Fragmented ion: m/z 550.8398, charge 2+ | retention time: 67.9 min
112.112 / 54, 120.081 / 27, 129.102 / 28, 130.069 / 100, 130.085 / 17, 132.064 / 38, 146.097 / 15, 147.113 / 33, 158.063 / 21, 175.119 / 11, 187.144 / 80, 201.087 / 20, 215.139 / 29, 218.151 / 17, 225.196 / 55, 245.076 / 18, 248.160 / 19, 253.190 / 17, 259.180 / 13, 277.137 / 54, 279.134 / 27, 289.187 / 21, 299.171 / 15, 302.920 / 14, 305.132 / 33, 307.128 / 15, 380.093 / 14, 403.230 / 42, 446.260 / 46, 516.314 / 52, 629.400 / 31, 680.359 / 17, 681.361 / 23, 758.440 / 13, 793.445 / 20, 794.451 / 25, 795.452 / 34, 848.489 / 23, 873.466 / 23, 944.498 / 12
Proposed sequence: unassigned
Observed mass: 1099.665 Da

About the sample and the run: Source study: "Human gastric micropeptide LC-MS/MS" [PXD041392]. Material from Homo sapiens was analysed. Recorded for this sample: extract: 3-10 kDa ultrafiltration fraction. Digested with trypsin. Data were collected with HCD fragmentation on Orbitrap Fusion Lumos.